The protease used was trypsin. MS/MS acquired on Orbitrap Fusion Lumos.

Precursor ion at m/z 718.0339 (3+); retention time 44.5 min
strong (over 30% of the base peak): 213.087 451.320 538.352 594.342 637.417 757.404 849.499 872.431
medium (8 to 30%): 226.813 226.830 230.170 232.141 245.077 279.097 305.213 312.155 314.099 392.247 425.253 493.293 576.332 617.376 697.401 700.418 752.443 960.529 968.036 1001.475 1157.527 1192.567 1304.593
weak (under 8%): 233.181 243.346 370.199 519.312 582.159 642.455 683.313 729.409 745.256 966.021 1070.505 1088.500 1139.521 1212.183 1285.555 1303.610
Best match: [TMTpro]-STTYDESSQPDVSK[TMTpro] (very strong)
Mods: a TMTpro tag on the N-terminus and a TMTpro tag on K14
Molecular formula: C79[13C]14H148N18[15N]4O35
Calculated mass: 2151.0829 Da
Explained intensity: 72%
Cleavages seen: 12 of 13
Protein match: Porin (Bd0459, Q6MQK7)
Location: 33-46
Measured neutral mass: 2151.080 Da
Specificity: one end was not made by the enzyme
Stretches of unproven order: S8-Q9
Assigned peaks: 538.352 is y2, 849.499 is y5, 594.342 is b3, 872.431 is b5, 451.320 is y1, 213.087 is int(PD), 637.417 is y3, 757.404 is b4, 1001.475 is b6, 425.253 is y5^2, 752.443 is y4, 279.097 is int(YD), 245.077 is int(DE), 576.332 is b3-18, 392.247 is b1, 493.293 is b2, 312.155 is int(PDV), 305.213 is tag ion, 960.529 is y6-17, 1157.527 is b8-18, 729.409 is a4, 1088.500 is b7